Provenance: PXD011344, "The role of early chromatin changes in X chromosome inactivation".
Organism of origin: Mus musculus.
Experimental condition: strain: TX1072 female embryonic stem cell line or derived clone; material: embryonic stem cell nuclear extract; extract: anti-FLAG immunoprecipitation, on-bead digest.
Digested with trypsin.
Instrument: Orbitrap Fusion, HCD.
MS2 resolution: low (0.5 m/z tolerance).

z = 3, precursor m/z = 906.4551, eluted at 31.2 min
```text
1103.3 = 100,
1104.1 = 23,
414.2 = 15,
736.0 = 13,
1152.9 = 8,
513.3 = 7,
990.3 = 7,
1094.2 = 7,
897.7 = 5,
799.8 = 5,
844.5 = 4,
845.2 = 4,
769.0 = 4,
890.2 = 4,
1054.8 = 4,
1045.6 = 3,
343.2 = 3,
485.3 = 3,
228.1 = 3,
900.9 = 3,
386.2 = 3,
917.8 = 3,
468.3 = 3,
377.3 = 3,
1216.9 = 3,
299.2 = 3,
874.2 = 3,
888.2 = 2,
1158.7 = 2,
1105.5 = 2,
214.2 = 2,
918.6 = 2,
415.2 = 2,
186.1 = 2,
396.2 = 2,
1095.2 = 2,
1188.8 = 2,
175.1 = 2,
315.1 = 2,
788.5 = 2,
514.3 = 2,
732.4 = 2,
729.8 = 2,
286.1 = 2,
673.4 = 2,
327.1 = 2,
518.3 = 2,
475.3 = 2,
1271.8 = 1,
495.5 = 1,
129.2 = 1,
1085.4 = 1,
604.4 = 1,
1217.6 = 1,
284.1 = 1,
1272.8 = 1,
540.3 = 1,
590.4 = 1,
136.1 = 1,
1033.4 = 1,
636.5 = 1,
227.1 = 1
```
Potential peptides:
1. ADVGAVPEGSFPSTYKEHLKEAQTR, 99%
Elemental formula: C119H185N33O40
Monoisotopic mass: 2716.3457 Da
Precursor mass error: -0.8 ppm
Intensity explained: 59%
Species: Mus musculus
Stretches of unproven order: A1-V3, G9-R25
Marked peaks:
  343.2 b4
  396.2 b5-H2O
  414.2 b5
  415.2 b5 iso1
  485.3 a6
  513.3 b6
  514.3 b6 iso1
  736.0 y19 3+
  990.3 y17 2+
  1045.6 y18-H2O 2+
  1054.8 y18 2+
  1094.2 y19-H2O 2+
  1103.3 y19 2+
  1152.9 y20 2+
  1216.9 y22 2+